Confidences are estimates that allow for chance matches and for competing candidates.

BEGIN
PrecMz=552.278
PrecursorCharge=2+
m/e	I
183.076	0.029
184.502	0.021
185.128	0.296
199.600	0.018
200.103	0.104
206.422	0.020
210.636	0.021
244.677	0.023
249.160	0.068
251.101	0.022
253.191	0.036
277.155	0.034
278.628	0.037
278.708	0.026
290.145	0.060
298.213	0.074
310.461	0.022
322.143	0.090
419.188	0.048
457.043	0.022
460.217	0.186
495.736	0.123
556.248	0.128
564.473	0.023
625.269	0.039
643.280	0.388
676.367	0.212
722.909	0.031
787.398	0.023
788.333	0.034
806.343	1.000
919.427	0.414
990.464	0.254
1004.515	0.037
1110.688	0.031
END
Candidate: IAIYSHEDR (confidence 0.99)
Modified residues: none
Formula: C48H74N14O16
Theoretical neutral mass: 1102.5407 Da
Bond coverage: 7 of 8
Neutral mass: 1102.541 Da
Termini: one end was not made by the enzyme
Residues whose order the peaks leave open: D8-R9
Peaks accounted for:
ion	m/z
b2	185.13
internal-IY-28	249.16
internal-YS	251.10
internal-IY	277.16
y4^2	278.63
y2	290.15
b3	298.21
y5^2	322.14
y3	419.19
y7^2	460.22
y8^2	495.74
y4	556.25
y5-18	625.27
y5	643.28
y6-18	788.33
y6	806.34
y7	919.43
y8	990.46

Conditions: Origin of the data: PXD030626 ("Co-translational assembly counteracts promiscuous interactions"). The sample was prepared from Saccharomyces cerevisiae. Recorded for this sample: material: affinity pull-down eluate. The peptides come from proteins digested with trypsin. Acquisition was done on Orbitrap Fusion Lumos. Fragment peaks have been charge-reduced to 1+ wherever their charge could be determined.